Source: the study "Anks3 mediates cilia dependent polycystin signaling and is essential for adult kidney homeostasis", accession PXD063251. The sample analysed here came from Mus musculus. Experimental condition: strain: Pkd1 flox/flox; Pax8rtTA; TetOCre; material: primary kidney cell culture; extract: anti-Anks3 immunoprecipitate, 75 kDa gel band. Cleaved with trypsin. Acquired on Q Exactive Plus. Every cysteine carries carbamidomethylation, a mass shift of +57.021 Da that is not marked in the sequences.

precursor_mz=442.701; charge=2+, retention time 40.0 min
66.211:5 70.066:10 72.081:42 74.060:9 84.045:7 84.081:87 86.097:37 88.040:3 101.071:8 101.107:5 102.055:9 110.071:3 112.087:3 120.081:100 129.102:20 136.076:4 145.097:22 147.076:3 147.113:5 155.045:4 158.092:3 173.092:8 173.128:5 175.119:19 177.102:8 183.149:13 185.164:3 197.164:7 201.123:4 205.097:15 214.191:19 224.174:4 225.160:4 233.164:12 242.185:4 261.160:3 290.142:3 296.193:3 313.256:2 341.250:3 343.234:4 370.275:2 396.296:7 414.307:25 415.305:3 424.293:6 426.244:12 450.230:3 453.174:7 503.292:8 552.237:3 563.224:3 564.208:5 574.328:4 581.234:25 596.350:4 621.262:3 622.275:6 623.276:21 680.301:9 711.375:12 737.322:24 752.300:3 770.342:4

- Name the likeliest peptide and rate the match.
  {"FGVQM(+31.99)DR": 0.90}

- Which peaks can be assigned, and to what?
  immonium V = 72.081, immonium Q-NH3 = 84.045, immonium D = 88.040, immonium Q = 101.071, immonium R-NH3 = 112.087, immonium F = 120.081, y1-NH3 = 158.092, y1 = 175.119, a2 = 177.102, b2 = 205.097, y2 = 290.142, y3 = 453.174, y4-H2O = 563.224, y4-NH3 = 564.208, y4 = 581.234, y5 = 680.301, y6 = 737.322

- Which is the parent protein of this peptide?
  Src substrate cortactin (Cttn, Q60598), residues 125 to 131.

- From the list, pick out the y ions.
  y1, y2, y3, y4, y5 and y6.

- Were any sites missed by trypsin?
  Missed sites: 0.